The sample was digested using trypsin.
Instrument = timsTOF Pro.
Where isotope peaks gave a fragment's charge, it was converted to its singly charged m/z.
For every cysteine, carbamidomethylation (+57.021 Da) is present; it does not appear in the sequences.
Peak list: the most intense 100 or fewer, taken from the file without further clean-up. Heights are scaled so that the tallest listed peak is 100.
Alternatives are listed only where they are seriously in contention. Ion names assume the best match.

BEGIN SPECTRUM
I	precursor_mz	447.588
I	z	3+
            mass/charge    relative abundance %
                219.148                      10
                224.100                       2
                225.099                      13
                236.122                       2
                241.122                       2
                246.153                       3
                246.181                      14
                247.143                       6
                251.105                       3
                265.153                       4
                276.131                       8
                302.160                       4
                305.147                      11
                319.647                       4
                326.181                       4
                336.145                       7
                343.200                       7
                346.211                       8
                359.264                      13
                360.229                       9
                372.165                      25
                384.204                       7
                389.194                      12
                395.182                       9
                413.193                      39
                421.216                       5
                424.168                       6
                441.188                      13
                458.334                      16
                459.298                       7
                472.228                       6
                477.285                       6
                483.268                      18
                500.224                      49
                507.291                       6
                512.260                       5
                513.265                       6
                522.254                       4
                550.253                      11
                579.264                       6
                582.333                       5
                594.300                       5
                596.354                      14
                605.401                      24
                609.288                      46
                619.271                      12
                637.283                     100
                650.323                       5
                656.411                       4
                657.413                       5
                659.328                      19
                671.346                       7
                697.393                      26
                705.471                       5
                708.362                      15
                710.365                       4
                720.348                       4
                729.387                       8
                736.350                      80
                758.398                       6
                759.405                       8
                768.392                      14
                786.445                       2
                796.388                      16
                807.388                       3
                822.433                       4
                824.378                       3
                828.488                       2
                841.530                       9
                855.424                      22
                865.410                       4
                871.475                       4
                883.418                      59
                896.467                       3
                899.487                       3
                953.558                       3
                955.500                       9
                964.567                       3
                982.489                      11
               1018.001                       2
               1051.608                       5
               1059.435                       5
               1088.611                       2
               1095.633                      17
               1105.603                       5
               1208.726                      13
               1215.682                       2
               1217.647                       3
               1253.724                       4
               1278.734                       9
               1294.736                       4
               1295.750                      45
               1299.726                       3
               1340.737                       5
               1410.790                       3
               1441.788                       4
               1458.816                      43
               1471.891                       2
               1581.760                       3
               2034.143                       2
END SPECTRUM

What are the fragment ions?
y2 246.181; y3 359.264; y4 458.334; y5 605.401; y7 841.530; y10 1253.724; b2 225.099; b3 372.165; b4 500.224; b5 637.283; b6 736.350; b7 883.418; b8 982.489; b5-H2O 619.271; b7-H2O 865.410; a4 472.228; a5 609.288; a7 855.424; parent 1340.737; internal-VFV 346.211; internal-FVI 360.229; internal-HVF 384.204; internal-HFQ 413.193; internal-VFVI 459.298; internal-HVFV 483.268; internal-FQHV 512.260; internal-HFQH 550.253

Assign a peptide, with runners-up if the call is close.
SHFQHVFVIVK
Match confidence: confident

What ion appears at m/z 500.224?
m/z 500.224, ion b4, the first 4 residues (SHFQ), charge 1+.

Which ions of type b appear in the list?
b2, b3, b4, b5, b6, b7 and b8.